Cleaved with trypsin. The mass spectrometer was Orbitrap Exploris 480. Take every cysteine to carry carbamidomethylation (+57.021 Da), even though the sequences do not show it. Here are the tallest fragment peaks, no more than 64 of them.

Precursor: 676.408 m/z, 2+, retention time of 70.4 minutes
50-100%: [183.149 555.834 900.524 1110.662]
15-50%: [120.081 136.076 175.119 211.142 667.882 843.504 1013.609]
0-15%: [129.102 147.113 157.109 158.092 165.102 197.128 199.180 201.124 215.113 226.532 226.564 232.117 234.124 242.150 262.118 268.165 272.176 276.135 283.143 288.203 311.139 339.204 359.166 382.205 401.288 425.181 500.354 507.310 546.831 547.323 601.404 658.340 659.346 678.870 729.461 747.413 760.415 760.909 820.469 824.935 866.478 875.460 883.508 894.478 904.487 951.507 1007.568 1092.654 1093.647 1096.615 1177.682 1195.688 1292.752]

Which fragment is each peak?
y1 +R 175.119; y2 +L 288.203; y3 +L 401.288; y4 +V 500.354; y5 +T 601.404; y6 +Q 729.461; y7 +N 843.504; y8 +G 900.524; y9 +L 1013.609; y9^2 507.310; y10 +P 1110.662; y10^2 555.834; b3 +AGI 242.150; b4 +P 339.204; b12 1177.682; y1-H2O 157.109; y1-NH3 158.092; y8-NH3 883.508; y10-H2O 1092.654; y10-NH3 1093.647; y10-H2O^2 546.831; y10-NH3^2 547.323; internal IP-CO 183.149; internal TV 201.124; internal IP 211.142; internal GIP 268.165; internal PLGN 382.205

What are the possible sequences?
AGIPLGNQTVLLR
Confidence: 99%
Lower-ranked matches: none

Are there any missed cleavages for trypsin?
Zero missed sites.

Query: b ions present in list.
b3, b4 and b12.

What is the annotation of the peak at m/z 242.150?
Assignment for m/z 242.150: b3, i.e. the first 3 residues (AGI), charge 1+.